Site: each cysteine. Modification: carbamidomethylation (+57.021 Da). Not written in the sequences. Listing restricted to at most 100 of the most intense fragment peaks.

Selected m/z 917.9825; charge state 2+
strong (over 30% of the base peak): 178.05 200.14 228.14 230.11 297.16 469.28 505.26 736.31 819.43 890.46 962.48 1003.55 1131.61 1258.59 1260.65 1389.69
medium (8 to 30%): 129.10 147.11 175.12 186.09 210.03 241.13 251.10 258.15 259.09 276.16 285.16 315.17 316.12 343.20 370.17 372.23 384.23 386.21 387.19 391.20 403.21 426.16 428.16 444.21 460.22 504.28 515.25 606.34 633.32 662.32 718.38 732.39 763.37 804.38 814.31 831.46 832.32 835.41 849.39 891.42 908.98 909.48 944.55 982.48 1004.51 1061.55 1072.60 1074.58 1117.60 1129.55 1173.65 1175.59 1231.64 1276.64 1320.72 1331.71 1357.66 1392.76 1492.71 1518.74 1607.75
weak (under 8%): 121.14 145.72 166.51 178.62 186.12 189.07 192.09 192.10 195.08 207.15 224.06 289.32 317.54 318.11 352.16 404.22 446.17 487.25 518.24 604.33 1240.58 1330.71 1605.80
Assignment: KGEEAFTGAILNVTQEK
How sure: high, 99%
Calculated monoisotopic mass: 1833.9472 Da
Precursor mass error: +1.7 ppm
Intensity explained: 28%
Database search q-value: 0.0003
Precursor neutral mass: 1833.950 Da
Marked peaks:
ion	m/z
y1-H2O	129.10
y1	147.11
b2	186.12
internal-TGA	230.11
y2-H2O	258.15
y2	276.16
b3-H2O	297.16
b3	315.17
internal-GEE	316.12
internal-TGAI	343.20
y3-H2O	386.21
y3-NH3	387.19
y3	404.22
b4	444.21
y4-H2O	487.25
y4	505.26
b5	515.25
y5	604.33
b6	662.32
y6	718.38
b7	763.37
y7	831.46
b9	891.42
precursor-H2O^2+	908.98
precursor-NH3^2+	909.48
y8	944.55
b10	1004.51
y10	1072.60
b11	1117.60
y11	1173.65
b12	1231.64
y12	1320.72
b13	1330.71
b13 isotope	1331.71

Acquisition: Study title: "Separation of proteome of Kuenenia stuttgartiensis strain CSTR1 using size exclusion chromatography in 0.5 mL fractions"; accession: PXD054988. Sample source (organism): Candidatus Kuenenia stuttgartensis. Experimental condition: run type: fraction series; strain: CSTR1; material: cell extract; extract: size exclusion fraction F3 (0.5 mL); fraction: F3. Proteolytic enzyme: trypsin. Peptides were fragmented with HCD and the spectra were recorded on Orbitrap Fusion.